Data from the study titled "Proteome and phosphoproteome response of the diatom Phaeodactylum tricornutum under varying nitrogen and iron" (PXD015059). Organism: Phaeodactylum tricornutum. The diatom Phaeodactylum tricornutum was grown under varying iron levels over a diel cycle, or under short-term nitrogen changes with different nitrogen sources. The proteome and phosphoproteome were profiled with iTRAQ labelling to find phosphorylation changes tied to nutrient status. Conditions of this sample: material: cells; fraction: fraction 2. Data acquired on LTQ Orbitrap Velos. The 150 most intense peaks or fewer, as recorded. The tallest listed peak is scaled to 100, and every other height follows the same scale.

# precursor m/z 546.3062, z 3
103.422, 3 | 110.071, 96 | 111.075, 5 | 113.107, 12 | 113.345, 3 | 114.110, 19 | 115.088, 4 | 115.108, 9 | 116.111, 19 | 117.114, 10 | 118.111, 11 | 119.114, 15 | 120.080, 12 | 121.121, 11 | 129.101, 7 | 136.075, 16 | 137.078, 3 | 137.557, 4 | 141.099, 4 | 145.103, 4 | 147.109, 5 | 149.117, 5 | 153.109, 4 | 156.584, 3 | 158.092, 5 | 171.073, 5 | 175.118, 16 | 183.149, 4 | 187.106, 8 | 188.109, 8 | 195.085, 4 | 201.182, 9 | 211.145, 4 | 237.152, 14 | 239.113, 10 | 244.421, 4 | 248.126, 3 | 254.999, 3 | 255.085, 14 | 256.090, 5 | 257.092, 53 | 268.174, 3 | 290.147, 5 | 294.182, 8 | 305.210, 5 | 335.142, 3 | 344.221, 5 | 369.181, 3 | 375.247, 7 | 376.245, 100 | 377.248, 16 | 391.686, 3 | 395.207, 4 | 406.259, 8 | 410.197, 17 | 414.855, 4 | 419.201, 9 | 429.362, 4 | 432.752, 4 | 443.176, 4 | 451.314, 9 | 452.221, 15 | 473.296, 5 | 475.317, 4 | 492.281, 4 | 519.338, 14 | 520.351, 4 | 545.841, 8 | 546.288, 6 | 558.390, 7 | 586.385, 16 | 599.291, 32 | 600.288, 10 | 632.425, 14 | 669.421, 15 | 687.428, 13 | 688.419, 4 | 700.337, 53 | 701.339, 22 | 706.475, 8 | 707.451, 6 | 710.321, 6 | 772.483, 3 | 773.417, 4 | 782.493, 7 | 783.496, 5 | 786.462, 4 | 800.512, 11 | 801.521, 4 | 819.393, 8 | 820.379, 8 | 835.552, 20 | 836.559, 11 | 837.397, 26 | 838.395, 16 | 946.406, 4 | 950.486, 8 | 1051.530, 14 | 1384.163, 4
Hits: {"(itraq8)-APITLHTFGYGR": "99%"}
Elemental formula: C69[13C]7H117N20[15N]O19; Explained intensity: 65%; Bonds covered: 10 of 11
Peak assignments: 376.245 b1, 110.071 imm. H, 700.337 y6, 599.291 y5, 837.397 y7, 701.339 y6 M+1, 116.111 reporter, 114.110 reporter, 410.197 y7-H2O++, 377.248 b1 M+1, 838.395 y7 M+1, 136.075 imm. Y, 175.118 y1, 586.385 b3, 119.114 reporter, 669.421 b4-H2O, 452.221 y4, 1051.530 y9, 687.428 b4, 113.107 reporter, 800.512 b5, 118.111 reporter, 121.121 reporter, 117.114 reporter, 239.113 HT internal, 600.288 y5 M+1, 115.108 reporter, 419.201 y7++, 950.486 y8, 819.393 y7-H2O, 820.379 y7-NH3, 558.390 a3, 782.493 b5-H2O, 473.296 b2, 305.210 cleaved tag, 158.092 y1-NH3, 111.075 imm. H M+1, 783.496 b5-H2O M+1, 183.149 PI-CO internal, 211.145 PI internal, 801.521 b5 M+1, 395.207 y3, 137.078 imm. Y M+1